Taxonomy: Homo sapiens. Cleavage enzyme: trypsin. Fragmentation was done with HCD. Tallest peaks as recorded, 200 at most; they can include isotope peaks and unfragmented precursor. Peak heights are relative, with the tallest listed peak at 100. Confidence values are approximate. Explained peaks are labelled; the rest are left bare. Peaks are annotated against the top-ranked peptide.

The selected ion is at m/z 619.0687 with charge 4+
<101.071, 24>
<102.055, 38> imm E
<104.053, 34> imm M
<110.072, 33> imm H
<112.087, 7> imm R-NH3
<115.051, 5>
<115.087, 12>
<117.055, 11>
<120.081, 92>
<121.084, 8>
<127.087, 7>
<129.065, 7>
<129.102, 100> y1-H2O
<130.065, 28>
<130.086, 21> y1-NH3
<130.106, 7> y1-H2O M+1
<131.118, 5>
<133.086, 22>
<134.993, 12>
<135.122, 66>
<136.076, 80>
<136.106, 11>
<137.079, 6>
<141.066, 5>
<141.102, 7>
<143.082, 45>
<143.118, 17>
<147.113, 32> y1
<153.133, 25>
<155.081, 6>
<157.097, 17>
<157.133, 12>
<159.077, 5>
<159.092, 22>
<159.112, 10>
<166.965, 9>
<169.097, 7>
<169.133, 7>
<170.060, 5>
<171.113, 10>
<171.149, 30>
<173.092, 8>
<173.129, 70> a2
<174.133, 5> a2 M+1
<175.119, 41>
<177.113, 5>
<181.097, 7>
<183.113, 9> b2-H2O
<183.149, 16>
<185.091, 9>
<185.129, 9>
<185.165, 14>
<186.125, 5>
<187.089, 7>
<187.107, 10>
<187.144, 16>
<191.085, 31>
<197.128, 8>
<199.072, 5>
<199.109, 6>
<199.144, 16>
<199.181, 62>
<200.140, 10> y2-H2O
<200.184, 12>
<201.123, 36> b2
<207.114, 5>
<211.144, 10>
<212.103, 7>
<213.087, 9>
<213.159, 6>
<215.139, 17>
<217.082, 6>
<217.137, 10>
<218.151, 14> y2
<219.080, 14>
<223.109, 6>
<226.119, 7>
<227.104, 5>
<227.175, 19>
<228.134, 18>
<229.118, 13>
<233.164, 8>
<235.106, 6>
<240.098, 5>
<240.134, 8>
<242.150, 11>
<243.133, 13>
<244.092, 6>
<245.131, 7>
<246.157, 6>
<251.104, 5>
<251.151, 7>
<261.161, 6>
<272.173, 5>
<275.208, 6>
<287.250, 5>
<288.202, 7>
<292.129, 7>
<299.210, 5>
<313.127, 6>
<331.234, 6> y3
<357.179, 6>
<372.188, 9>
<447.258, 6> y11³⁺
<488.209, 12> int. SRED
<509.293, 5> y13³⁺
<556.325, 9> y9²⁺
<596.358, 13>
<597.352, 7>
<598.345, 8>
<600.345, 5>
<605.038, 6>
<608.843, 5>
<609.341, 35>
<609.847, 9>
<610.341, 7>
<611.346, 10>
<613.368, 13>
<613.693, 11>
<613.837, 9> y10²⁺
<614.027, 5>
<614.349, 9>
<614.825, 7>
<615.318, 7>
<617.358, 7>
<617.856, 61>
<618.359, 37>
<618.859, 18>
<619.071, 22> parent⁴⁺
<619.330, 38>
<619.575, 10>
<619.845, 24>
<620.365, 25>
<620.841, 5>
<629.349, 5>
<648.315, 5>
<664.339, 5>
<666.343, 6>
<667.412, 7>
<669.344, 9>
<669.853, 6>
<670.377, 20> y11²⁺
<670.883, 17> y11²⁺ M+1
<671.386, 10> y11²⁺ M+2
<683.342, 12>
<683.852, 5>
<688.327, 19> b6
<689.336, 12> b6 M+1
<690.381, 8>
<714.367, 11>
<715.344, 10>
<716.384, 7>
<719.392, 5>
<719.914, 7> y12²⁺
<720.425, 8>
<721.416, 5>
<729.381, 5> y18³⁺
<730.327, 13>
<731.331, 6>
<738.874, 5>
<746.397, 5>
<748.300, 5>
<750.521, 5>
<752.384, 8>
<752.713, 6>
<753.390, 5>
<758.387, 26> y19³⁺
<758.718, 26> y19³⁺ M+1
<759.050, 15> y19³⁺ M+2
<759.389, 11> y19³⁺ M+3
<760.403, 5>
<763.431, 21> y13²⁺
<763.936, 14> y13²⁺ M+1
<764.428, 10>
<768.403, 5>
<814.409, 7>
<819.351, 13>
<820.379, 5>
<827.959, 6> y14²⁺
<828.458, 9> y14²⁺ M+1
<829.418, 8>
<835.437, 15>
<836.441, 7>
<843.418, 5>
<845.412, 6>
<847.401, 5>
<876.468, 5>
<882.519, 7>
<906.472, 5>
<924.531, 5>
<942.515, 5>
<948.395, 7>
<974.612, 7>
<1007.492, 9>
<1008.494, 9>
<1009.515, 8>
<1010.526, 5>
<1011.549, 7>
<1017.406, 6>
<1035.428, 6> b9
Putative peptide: SLSREDMESVLDKMRDHLIAK
Posterior probability: 0.99
Modifications: none; Calculated monoisotopic mass: 2472.2465 Da; Matched intensity: 27%; Bond coverage: 12 of 20; Protein: Signal recognition particle receptor subunit alpha (SRPRA, P08240); Position in protein: 332-352; Taxon: Homo sapiens